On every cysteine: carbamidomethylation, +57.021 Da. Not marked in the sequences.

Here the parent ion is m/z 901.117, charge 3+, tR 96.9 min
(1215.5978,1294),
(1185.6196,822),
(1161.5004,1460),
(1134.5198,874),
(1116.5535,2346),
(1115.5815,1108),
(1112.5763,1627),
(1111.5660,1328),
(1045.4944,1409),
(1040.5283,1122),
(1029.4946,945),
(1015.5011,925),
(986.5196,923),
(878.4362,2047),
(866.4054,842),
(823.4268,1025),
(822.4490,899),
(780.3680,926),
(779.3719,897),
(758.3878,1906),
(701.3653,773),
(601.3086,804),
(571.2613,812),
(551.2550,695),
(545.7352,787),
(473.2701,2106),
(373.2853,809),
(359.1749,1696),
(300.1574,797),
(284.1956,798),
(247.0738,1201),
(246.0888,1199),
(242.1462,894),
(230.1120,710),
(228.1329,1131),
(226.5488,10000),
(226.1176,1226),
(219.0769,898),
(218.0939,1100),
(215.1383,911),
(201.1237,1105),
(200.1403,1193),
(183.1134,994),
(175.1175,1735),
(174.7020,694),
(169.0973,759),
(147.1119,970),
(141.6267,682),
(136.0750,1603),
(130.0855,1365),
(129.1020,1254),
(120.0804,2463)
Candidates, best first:
#1 NMITGAAQMDGAILVVAATDGPMPQTK | 0.90
Elemental formula: C114H193N31O38S3
Calculated monoisotopic mass: 2700.3285 Da
Matched intensity: 34%
Bonds covered: 10 of 26
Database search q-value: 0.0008
Observed mass: 2700.329 Da
Order taken from the database: N1-M2, T4-A12, I13-V15, A18-D20, P22-M23, P24-T26
Assignments:
(1215.5978,1294) "y12",
(1185.6196,822) "none",
(1161.5004,1460) "b12",
(1134.5198,874) "none",
(1116.5535,2346) "y11",
(1115.5815,1108) "none",
(1112.5763,1627) "y23-H2O 2+",
(1111.5660,1328) "none",
(1045.4944,1409) "y10",
(1040.5283,1122) "none",
(1029.4946,945) "none",
(1015.5011,925) "none",
(986.5196,923) "none",
(878.4362,2047) "none",
(866.4054,842) "none",
(823.4268,1025) "none",
(822.4490,899) "none",
(780.3680,926) "none",
(779.3719,897) "none",
(758.3878,1906) "y7",
(701.3653,773) "y6",
(601.3086,804) "none",
(571.2613,812) "b6-NH3",
(551.2550,695) "none",
(545.7352,787) "none",
(473.2701,2106) "y4",
(373.2853,809) "none",
(359.1749,1696) "b3",
(300.1574,797) "none",
(284.1956,798) "none",
(247.0738,1201) "none",
(246.0888,1199) "b2",
(242.1462,894) "none",
(230.1120,710) "internal TGA",
(228.1329,1131) "y4-H2O 2+",
(226.5488,10000) "none",
(226.1176,1226) "none",
(219.0769,898) "none",
(218.0939,1100) "a2",
(215.1383,911) "none",
(201.1237,1105) "none",
(200.1403,1193) "none",
(183.1134,994) "none",
(175.1175,1735) "none",
(174.7020,694) "none",
(169.0973,759) "none",
(147.1119,970) "y1",
(141.6267,682) "none",
(136.0750,1603) "none",
(130.0855,1365) "y1-NH3",
(129.1020,1254) "y1-H2O",
(120.0804,2463) "none"

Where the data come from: Proteins recovered from the wall material of a royal tomb were analysed by metaproteomics, without prior assumptions, to identify proteins and their taxonomic origins and so reconstruct the materials used in consecration rituals. One wall sample was prepared with short or long SDS-PAGE migration, with or without cysteine-modifying reagents. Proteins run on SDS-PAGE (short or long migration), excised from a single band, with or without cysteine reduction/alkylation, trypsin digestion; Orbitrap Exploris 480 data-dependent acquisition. Sample conditions: material: tomb wall material. The peptides result from digestion with trypsin. Which instrument? Orbitrap Exploris 480.